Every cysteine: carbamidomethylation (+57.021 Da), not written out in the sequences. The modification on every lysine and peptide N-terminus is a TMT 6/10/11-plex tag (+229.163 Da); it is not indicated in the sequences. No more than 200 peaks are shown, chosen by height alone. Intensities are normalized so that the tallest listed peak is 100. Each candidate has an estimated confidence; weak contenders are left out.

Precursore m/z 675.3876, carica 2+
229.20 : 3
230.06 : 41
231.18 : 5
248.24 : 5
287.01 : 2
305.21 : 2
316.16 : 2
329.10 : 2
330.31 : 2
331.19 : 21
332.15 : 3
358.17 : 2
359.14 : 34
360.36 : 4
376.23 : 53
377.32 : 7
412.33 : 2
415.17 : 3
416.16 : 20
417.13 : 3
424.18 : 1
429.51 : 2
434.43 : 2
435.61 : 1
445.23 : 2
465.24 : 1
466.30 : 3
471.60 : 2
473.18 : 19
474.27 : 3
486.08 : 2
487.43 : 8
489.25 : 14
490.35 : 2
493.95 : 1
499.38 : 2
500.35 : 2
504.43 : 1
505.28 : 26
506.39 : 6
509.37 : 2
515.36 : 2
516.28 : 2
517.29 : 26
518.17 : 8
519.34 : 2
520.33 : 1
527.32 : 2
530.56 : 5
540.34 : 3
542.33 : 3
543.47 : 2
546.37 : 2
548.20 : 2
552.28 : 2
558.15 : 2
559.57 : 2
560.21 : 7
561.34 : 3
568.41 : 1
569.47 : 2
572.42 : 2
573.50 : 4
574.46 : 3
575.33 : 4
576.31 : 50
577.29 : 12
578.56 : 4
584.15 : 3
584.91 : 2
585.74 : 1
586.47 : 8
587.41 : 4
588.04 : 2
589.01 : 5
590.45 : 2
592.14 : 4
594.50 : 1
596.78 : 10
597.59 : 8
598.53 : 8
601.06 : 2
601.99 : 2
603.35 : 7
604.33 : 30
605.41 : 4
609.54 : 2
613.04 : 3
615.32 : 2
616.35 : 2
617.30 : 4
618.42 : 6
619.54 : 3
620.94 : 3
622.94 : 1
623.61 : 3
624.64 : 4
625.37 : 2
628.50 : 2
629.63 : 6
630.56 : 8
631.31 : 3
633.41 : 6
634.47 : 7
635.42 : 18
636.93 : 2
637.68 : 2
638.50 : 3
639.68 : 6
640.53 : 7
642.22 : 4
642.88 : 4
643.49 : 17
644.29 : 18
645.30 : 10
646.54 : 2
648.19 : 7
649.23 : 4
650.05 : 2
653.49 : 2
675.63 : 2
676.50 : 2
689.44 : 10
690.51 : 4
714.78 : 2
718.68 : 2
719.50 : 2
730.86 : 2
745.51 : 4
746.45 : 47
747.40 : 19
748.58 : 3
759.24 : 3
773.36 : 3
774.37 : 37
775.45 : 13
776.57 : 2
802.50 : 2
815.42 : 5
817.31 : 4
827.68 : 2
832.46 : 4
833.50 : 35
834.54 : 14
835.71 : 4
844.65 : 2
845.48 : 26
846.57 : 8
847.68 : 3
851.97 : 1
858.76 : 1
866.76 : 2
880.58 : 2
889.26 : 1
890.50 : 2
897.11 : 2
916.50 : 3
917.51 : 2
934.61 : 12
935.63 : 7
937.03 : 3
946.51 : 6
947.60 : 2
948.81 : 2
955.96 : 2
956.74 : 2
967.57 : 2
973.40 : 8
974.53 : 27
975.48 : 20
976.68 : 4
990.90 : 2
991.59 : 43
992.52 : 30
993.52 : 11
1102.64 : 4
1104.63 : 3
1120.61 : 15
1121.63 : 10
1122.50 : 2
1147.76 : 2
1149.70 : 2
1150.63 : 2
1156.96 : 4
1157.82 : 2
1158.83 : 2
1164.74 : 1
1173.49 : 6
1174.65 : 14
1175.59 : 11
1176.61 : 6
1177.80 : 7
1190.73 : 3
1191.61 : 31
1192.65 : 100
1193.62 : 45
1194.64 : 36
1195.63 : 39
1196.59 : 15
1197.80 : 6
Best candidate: EGTSGIAEK
Chance of being right: 99%
Other candidates: none in contention
Modified residues: only the fixed ones; Calculated monoisotopic mass: 1348.7604 Da; Precursor mass error: +0.2 ppm; Intensity explained: 43%; Bond coverage: 8 of 8; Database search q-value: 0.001; Organism: Pelagomonas calceolata
Marked peaks:
376.23,y1
505.28,y2
576.31,y3
689.44,y4
746.45,y5
833.50,y6
934.61,y7
991.59,y8
359.14,b1
416.16,b2
517.29,b3
604.33,b4
774.37,b6
845.48,b7
974.53,b8
916.50,y7-H2O
331.19,a1
489.25,a3
487.43,y8-H2O++ or y2-H2O
377.32,y1 isotope
417.13,b2 isotope
506.39,y2 isotope
518.17,b3 isotope
577.29,y3 isotope
605.41,b4 isotope
690.51,y4 isotope
747.40,y5 isotope
775.45,b6 isotope
834.54,y6 isotope
846.57,b7 isotope
935.63,y7 isotope
975.48,b8 isotope
992.52,y8 isotope

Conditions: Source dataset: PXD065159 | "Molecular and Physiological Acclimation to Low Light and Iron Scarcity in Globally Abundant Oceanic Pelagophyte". This one is from Pelagomonas calceolata. Recorded for this sample: strain: CCMP1756; material: cells; medium: Aquil synthetic seawater; mixed conditions: iron replete, deplete and resupply at high and low light, day and night, plus pooled reference; fraction: 3. Cleaved with trypsin. These are CID spectra acquired on LTQ Orbitrap Velos. MS2 resolution: low (0.5 m/z tolerance).